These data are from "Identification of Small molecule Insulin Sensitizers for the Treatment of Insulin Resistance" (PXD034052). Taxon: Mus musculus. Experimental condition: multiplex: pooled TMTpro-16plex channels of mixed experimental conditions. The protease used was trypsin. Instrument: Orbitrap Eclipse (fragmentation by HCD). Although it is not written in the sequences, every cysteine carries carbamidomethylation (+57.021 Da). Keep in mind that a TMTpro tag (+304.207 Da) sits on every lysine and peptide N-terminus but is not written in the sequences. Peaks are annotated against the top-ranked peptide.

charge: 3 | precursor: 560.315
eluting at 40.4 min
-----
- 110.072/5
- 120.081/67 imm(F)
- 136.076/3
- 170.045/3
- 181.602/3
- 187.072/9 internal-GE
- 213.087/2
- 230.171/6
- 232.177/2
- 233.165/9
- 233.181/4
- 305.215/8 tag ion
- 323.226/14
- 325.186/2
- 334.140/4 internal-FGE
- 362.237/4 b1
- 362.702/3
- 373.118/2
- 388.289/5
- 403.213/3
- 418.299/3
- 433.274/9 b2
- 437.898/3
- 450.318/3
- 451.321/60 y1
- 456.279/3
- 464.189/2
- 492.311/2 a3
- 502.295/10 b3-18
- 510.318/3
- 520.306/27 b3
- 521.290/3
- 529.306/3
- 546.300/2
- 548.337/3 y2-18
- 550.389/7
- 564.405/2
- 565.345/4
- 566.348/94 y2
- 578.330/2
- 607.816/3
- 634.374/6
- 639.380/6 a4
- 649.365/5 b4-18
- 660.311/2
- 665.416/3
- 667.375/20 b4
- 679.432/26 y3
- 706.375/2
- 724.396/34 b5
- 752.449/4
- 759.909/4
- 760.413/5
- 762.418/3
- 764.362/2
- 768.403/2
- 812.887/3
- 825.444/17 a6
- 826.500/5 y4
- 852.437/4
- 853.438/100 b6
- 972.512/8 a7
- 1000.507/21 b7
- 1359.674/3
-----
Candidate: GASFGEFIDK (prob. 99%)
Modified residues: only the fixed ones
Elemental formula: C65[13C]14H121N13[15N]4O22
Theoretical neutral mass: 1677.9223 Da
Intensity explained: 78%
Source protein: ATP synthase peripheral stalk subunit b, mitochondrial (Atp5pb, Q9CQQ7)
Protein's organism: Mus musculus
Observed mass: 1677.923 Da
Peptide ends: one end was not made by the enzyme
Residues whose order the peaks leave open: none